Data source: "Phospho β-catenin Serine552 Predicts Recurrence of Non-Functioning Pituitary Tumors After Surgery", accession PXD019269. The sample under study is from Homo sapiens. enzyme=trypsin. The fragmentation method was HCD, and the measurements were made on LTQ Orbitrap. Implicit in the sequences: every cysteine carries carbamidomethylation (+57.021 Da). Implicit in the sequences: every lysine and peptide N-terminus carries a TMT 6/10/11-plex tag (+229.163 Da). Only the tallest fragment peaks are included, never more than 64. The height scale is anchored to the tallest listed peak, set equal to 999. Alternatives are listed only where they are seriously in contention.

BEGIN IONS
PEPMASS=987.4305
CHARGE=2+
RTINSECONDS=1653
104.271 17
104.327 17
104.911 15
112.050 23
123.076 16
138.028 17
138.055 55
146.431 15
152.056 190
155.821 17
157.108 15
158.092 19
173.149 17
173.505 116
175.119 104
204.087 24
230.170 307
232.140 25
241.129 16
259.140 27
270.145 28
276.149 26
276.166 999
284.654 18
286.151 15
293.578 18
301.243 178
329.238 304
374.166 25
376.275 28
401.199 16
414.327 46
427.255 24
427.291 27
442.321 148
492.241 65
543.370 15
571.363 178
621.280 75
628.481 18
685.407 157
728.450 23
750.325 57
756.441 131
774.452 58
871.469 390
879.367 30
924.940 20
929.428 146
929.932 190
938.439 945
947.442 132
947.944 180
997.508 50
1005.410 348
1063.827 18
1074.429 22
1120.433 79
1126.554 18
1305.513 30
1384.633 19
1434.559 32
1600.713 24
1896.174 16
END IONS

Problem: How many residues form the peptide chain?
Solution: It contains 15 residues.

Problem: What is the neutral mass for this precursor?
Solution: Result 1972.846 Da; calc: (m/z − 1.00728) × 2.

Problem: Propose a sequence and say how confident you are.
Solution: VIENADGS(+79.97)EEETDTR
Confidence: 99%

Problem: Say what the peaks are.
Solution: y1-H2O 157.108 | y1-NH3 158.092 | y1 175.119 | cleaved tag 230.170 | y2-NH3 259.140 | y2 276.166 | a1 301.243 | b1 329.238 | y3-NH3 374.166 | a2 414.327 | b2 442.321 | y4 492.241 | a3 543.370 | b3 571.363 | y5 621.280 | b4 685.407 | a5 728.450 | y6 750.325 | b5 756.441 | b6 871.469 | y7 879.367 | precursor-H3PO4^2+ 938.439 | b8-H3PO4 997.508 | y9-H3PO4 1005.410 | y10-H3PO4 1120.433 | b9-H3PO4 1126.554 | y12-H3PO4 1305.513 | b11-H3PO4 1384.633 | y13-H3PO4 1434.559 | b13-H3PO4 1600.713

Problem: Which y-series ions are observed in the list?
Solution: y1, y2, y4, y5, y6 and y7.

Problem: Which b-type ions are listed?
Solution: b1, b2, b3, b4, b5 and b6.